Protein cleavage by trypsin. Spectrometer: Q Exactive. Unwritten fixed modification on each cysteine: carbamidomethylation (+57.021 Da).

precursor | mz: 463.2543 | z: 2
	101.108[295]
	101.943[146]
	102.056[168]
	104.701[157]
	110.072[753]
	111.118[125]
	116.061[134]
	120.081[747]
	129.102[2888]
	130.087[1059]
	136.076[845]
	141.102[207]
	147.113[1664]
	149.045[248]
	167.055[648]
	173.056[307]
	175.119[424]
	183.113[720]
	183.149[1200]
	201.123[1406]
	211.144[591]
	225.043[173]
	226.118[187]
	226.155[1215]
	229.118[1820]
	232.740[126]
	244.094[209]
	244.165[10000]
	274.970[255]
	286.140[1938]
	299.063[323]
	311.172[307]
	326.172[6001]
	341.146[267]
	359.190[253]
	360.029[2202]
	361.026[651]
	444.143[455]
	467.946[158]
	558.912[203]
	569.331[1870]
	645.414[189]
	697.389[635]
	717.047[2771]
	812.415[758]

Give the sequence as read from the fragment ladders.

The neutral mass is 924.494 Da for the 2+ precursor at m/z 463.2543.

y ladder as read from the C-terminus, with water plus a proton (19.018) as the base:
y1 147.113: +128.095 = K
y2 244.165: +97.052 = P
y3 359.190: +115.025 = D
y5 569.331: +210.141 = tentatively L/I + P, order unknown
y(n) 697.389: +128.058 = tentatively Q, or A + G, order unknown
y(n) 812.415: +115.026 = maybe D
Taking the last y ion from MH+ leaves 113.09 = L/I

From the N-terminus, the b series, with one proton (1.007) as its origin:
b2 229.118: +228.111 = tentatively D + L/I, or E + V, or M + P, order unknown
b3 286.140: +57.022 = G

Across the two ladders, b 286.140 to the complement of y 569.331: 71.04 = A

So far the sequence reads L<gap 115.026>GA<gap 210.141>DPK, with masses in place of the unread parts. Leu and Ile weigh the same, so both are written L.

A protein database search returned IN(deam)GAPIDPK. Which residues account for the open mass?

N(deam) accounts for the 115.026 gap (calc. 115.027).
PI accounts for the 210.141 gap (calc. 210.137).
The peptide's calculated mass is 924.492 Da.

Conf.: confident, 99%
Identified fragments:
244.165  y2
326.172  internal-PID
129.102  y1-H2O
286.140  b3
569.331  y5
229.118  b2
147.113  y1
201.123  a2
226.155  y2-H2O
183.149  internal-PI-CO
130.087  y1-NH3
812.415  y8
697.389  y7
211.144  internal-PI
173.056  internal-N(deam)G
101.108  imm(K)
341.146  internal-N(deam)GAP
359.190  y3
244.094  internal-N(deam)GA
226.118  internal-GAP